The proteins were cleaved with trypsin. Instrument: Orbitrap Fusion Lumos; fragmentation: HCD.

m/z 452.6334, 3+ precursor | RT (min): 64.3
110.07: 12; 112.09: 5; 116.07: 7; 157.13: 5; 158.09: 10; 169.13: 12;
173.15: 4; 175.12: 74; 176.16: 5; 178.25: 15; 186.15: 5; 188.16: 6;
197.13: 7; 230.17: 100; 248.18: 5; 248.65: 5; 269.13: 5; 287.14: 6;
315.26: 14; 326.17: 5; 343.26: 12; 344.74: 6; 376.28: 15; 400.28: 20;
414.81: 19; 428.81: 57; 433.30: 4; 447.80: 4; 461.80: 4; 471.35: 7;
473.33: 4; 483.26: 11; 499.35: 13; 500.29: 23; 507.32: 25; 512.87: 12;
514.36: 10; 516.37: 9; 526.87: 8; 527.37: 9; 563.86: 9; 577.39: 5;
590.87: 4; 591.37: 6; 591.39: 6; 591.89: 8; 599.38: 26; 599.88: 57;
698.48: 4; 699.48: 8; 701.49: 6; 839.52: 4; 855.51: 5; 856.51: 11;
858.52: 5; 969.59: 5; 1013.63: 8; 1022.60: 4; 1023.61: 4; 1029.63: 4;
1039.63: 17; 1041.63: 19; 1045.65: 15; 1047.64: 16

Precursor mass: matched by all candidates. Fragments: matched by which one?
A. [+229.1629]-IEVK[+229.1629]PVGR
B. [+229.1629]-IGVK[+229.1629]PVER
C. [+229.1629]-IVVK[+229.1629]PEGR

Select B ([+229.1629]-IGVK[+229.1629]PVER). Totals of matched b and y ions: 5 for A, 10 for B and 5 for C.

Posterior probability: 0.99
Fragment assignments: 112.09 imm. R-17 | 158.09 y1-17 | 175.12 y1 | 230.17 tag ion | 287.14 y2-17 | 315.26 a1 | 326.17 internal-PVE | 343.26 b1 | 400.28 b2 | 428.81 b4(2+) | 471.35 a3 | 483.26 y4-17 | 499.35 b3 | 500.29 y4 | 507.32 y7(2+) | 514.36 internal-GVK[+229.1629] | 526.87 b6(2+) | 527.37 b6(2+) 13C | 591.39 b7(2+) | 591.89 b7(2+) 13C | 1013.63 y7